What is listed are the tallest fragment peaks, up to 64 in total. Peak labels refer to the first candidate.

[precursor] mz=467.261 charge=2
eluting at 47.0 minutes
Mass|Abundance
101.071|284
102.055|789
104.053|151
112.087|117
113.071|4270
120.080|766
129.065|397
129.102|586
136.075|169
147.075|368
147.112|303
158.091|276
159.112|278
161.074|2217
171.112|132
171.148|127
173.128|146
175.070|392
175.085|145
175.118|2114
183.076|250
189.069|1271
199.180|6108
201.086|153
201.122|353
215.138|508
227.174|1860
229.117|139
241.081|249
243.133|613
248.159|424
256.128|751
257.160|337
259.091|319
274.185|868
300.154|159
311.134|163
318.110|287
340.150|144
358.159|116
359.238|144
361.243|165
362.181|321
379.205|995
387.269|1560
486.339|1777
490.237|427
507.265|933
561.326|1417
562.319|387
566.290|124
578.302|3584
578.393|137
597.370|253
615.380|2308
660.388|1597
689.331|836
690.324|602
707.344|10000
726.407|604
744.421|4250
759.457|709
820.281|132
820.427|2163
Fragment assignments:
* 175.118 = y1 +R
* 379.205 = y3 +GF
* 507.265 = y4 +Q
* 578.302 = y5 +A
* 707.344 = y6 +E
* 820.427 = y7 +L
* 227.174 = b2 +LL
* 158.091 = y1-NH3
* 362.181 = y3-NH3
* 490.237 = y4-NH3
* 689.331 = y6-H2O
* 690.324 = y6-NH3
* 199.180 = a2
* 183.076 = internal EA-H2O
* 201.086 = internal EA
* 215.138 = internal LE-CO
* 243.133 = internal LE
* 101.071 = Q immonium
* 102.055 = E immonium
* 112.087 = R-NH3 immonium
* 120.080 = F immonium
Putative peptide: LLEAQGFR
Confidence: 99%
PTMs: none; Elemental formula: C42H68N12O12; Cleavages seen: 6 of 7; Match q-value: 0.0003; Taxon: Vibrio cholerae; Measured neutral mass: 932.507 Da; Order not fixed by the main ion series: G6-F7

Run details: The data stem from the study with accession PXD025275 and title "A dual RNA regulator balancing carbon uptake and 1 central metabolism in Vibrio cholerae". The sample originates from Vibrio cholerae O1 biovar El Tor str. N16961. Anti-FLAG co-immunoprecipitation from mid-log LB cultures; SP3 cleanup, reduction, alkylation, trypsin digestion; nanoLC on Acclaim PepMap C18 (50 cm) coupled to Q Exactive Plus; Proteome Discoverer SequestHT search. Sample conditions: material: cell lysate immunoprecipitate; genotype: wild type with SPA-tagged vcdP over-expression plasmid; treatment: anti-FLAG pull-down; medium: LB; time: mid-log phase. Cleavage enzyme: trypsin. Fragment spectra were generated by HCD and measured on Q Exactive Plus.